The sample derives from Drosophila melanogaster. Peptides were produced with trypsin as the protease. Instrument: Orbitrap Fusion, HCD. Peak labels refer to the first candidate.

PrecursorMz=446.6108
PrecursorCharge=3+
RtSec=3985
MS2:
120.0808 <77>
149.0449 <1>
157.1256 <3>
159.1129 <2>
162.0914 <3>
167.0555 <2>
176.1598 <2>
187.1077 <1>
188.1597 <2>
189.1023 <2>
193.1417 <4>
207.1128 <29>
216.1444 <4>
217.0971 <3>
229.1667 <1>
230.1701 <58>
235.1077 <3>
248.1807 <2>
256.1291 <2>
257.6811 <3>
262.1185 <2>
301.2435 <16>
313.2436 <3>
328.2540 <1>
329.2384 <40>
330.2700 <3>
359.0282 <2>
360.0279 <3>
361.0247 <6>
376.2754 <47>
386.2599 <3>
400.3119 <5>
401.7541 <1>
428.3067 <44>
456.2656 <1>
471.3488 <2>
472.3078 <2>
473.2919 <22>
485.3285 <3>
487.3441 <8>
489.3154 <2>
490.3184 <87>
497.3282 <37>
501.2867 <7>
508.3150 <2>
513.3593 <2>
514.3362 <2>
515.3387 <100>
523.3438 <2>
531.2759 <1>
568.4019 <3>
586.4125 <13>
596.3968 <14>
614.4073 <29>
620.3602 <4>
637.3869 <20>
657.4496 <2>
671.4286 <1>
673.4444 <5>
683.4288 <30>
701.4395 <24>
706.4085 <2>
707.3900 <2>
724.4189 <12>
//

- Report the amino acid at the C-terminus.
  Residue: lysine (K).

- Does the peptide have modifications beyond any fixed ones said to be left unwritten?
  Yes; a TMT 6/10/11-plex tag on the N-terminus and a TMT 6/10/11-plex tag on K8.

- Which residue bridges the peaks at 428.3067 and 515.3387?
  Measured gap 87.0320 versus residue mass 87.0320: a match to serine (S).

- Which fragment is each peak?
  376.28 → y1
490.32 → y2
637.39 → y3
724.42 → y4
329.24 → b1
428.31 → b2
515.34 → b3
614.41 → b4
701.44 → b5
472.31 → y2-H2O
473.29 → y2-NH3
620.36 → y3-NH3
706.41 → y4-H2O
707.39 → y4-NH3
497.33 → b3-H2O
596.40 → b4-H2O
683.43 → b5-H2O
301.24 → a1
400.31 → a2
487.34 → a3
586.41 → a4
673.44 → a5
159.11 → int VS-CO
187.11 → int VS
207.11 → int SF-CO
217.10 → int SF-H2O
235.11 → int SF
262.12 → int FN
120.08 → F immonium
230.17 → cleaved tag

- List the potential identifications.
  [+229.1629]-VVSVSFNK[+229.1629], 0.99

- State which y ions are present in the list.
  y1, y2, y3 and y4.

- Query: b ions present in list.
  b1, b2, b3, b4 and b5.